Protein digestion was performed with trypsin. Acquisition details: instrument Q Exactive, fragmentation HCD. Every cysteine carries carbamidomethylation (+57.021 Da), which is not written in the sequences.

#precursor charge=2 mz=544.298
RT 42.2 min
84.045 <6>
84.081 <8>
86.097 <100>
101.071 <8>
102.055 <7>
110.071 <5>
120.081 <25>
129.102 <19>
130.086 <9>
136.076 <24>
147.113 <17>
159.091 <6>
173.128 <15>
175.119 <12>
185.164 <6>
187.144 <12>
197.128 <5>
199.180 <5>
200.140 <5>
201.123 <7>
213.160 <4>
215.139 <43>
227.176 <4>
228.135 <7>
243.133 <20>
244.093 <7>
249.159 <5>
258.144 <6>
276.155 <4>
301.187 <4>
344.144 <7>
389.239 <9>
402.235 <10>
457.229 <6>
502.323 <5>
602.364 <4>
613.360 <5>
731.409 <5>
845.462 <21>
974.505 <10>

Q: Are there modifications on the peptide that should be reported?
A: No, none.

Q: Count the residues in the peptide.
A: Peptide length = 9 residues.

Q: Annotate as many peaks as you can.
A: 84.045 -> imm(E-18); 84.081 -> imm(K-17); 86.097 -> imm(L/I); 102.055 -> imm(E); 129.102 -> y1-18; 130.086 -> y1-17; 147.113 -> y1; 201.123 -> a2; 344.144 -> int. DLD; 389.239 -> y3; 457.229 -> b4; 502.323 -> y4; 613.360 -> y5-18; 974.505 -> y8

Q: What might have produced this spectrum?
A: {"IDLDEIEIK": "95%", "IDLDEIIEK": "5%"}
These differ by one swap of neighbours.

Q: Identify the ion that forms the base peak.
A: The annotation at m/z 86.097 is imm(L/I), which stands for the immonium ion of leucine or isoleucine.

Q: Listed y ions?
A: y1, y3, y4 and y8.